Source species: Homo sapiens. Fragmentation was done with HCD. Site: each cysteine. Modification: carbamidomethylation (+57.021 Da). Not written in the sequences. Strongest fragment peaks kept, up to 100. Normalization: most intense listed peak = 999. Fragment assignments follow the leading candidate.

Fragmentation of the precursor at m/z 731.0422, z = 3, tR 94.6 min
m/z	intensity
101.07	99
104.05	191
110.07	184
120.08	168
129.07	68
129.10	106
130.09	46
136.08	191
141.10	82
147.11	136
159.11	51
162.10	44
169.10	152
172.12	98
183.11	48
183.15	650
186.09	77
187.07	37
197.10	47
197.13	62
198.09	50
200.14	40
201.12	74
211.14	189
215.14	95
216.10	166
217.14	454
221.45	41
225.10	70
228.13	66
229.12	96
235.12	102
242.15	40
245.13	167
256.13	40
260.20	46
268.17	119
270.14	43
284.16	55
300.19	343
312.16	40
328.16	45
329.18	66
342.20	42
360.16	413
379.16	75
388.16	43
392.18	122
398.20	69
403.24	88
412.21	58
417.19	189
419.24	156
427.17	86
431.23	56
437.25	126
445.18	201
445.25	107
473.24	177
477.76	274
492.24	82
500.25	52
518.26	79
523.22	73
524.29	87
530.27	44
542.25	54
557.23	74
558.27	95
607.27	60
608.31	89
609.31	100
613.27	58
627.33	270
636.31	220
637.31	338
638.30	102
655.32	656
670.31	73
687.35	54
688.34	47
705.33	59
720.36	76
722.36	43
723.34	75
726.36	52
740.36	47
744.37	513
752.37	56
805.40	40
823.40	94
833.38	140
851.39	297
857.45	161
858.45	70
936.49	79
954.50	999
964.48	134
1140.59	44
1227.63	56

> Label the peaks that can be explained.
954.50: y9 | 655.32: internal PIGYSH | 183.15: internal PI-CO | 744.37: y7 | 217.14: a2 | 360.16: b3 | 300.19: y3 | 851.39: b7 | 477.76: y9++ | 636.31: b5 | 445.18: internal GYSH | 136.08: Y immonium | 104.05: M immonium | 211.14: internal PI | 110.07: H immonium | 473.24: b4 | 245.13: b2 | 216.10: internal SQ | 857.45: y8 | 419.24: y4-H2O | 169.10: internal PA | 833.38: b7-H2O | 964.48: b8 | 437.25: y4 | 392.18: internal DLY | 268.17: internal PIG | 445.25: a4 | 235.12: internal HP | 101.07: Q immonium | 229.12: internal LD | 823.40: a7 | 608.31: a5 | 524.29: y5 | 492.24: internal LYSQ | 141.10: internal PA-CO | 518.26: internal PIGYS | 936.49: y9-H2O | 379.16: internal YSQ | 723.34: b6 | 201.12: internal IS | 225.10: internal SH | 329.18: internal SQI | 197.13: internal VP | 705.33: b6-H2O | 431.23: internal PIGY | 1227.63: y12 | 284.16: internal SVP | 687.35: y6 | 726.36: y7-H2O | 198.09: internal SQ-H2O | 183.11: internal IS-H2O | 197.10: internal SH-CO | 1140.59: y11 | 388.16: internal YSH | 342.20: internal LDL | 242.15: internal QI

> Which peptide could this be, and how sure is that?
MLDLYSQISSVPIGYSHPAL - near certain, 99%

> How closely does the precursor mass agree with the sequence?
Computed m/z 731.0416, giving +0.8 ppm error.